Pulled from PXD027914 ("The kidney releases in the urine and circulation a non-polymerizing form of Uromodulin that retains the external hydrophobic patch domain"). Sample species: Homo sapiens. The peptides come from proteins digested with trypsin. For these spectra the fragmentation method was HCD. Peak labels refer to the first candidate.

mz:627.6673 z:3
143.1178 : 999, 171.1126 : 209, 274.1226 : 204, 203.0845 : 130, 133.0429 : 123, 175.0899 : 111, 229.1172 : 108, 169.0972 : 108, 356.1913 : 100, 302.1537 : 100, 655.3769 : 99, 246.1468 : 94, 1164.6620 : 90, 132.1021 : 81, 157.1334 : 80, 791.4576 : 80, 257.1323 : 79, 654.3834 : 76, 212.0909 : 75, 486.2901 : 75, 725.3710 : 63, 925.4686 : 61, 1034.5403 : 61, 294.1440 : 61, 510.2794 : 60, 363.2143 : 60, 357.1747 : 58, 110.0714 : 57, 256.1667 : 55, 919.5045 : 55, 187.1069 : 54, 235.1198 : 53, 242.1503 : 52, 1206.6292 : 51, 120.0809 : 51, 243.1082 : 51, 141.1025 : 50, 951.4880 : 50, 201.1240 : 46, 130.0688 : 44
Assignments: 132.1021 y1+ +L, 246.1468 y2+ +N, 655.3769 y6+, 1164.6620 y10+, 171.1126 b2+ +GL, 302.1537 b3+ +M, 229.1172 y2-NH3+, 356.1913 y3-H2O+, 357.1747 y3-NH3+, 143.1178 a2+, 141.1025 internal PA-CO, 169.0972 internal PA, 175.0899 internal MA-CO, 203.0845 internal MA, 235.1198 internal PH, 242.1503 internal IQ, 243.1082 internal QN, 256.1667 internal AAL, 274.1226 internal LC(+57.02), 363.2143 internal PHK, 510.2794 internal PHKF, 110.0714 immonium H, 120.0809 immonium F, 133.0429 immonium C(cam)
First choice: GLMAALC(+57.02)PHKFPAIQNL
ID confidence: strong, 90%
Theoretical neutral mass: 1879.9801 Da | From protein: Monocyte differentiation antigen CD14 (CD14, P08571) | Residues: 211-227 | Protein's organism: Homo sapiens | Neutral mass: 1879.980 Da | Cleavage: one end was not made by the enzyme